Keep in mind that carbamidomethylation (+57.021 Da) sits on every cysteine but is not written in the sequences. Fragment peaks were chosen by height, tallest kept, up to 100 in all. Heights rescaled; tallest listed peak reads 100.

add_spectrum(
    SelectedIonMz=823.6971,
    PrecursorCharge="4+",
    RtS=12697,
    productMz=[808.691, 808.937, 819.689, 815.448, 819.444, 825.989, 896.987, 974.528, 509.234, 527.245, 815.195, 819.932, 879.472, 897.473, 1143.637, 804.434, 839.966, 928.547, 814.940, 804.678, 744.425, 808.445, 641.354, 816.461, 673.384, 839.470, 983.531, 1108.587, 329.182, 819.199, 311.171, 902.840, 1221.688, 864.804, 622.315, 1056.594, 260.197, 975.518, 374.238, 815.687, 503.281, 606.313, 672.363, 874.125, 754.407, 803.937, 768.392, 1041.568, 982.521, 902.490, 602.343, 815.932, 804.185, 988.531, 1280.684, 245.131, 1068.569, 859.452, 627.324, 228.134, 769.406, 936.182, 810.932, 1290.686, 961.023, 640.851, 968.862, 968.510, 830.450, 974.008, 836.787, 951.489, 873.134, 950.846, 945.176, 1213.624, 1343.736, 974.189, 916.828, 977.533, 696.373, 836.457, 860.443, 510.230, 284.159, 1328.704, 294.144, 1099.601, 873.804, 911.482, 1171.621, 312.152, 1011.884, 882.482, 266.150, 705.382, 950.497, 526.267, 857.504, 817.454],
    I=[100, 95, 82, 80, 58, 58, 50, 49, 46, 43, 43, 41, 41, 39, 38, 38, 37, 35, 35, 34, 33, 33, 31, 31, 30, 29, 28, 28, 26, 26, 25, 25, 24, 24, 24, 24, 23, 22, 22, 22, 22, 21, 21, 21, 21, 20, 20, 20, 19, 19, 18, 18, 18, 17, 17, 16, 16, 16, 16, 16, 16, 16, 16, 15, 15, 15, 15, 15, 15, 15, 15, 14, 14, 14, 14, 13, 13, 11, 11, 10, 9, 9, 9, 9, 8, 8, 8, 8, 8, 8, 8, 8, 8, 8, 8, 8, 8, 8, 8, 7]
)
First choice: QSINTIESLKDVK[+43.0058]DAVVQHSQLAAAVENLK - 45%; or QSINTIESLK[+43.0058]DVKDAVVQHSQLAAAVENLK - 25%; or [+43.0058]-QSINTIESLKDVKDAVVQHSQLAAAVENLK - 25%
Same sequence; the site is what is uncertain.
Protein match: Exocyst complex component 3 (EXOC3, O60645)
Taxon: Homo sapiens
Assignments for the leading candidate: 260.197 = y(2), 311.171 = b(3)-H2O, 312.152 = b(3)-NH3, 329.182 = b(3), 374.238 = y(3), 503.281 = y(4), 526.267 = b(5)-H2O, 527.245 = b(5)-NH3, 602.343 = y(5), 606.313 = b(11)-H2O²⁺, 640.851 = y(12)²⁺, 673.384 = y(6), 696.373 = y(13)-NH3²⁺, 744.425 = y(7), 754.407 = y(14)²⁺, 768.392 = b(7)-H2O, 769.406 = y(21)³⁺, 803.937 = y(15)²⁺, 804.434 = y(15)²⁺+i, 815.448 = y(8), 819.199 = precursor-H2O⁴⁺, 819.444 = precursor-NH3⁴⁺, 819.689 = precursor-NH3⁴⁺+i, 830.450 = y(16)-H2O²⁺, 839.470 = y(16)²⁺, 839.966 = y(16)²⁺+i, 873.804 = b(24)³⁺, 896.987 = y(17)²⁺, 897.473 = b(25)³⁺, 916.828 = y(25)³⁺, 928.547 = y(9), 968.510 = b(9)-H2O, 974.008 = y(18)-NH3²⁺, 982.521 = y(18)²⁺, 988.531 = y(27)³⁺, 1056.594 = y(10), 1143.637 = y(11), 1280.684 = y(12), 1328.704 = b(12)

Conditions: Sample source (organism): Homo sapiens. Conditions of this sample: strain: LoVo. Proteins were subjected to digestion with trypsin. The fragments were produced by HCD.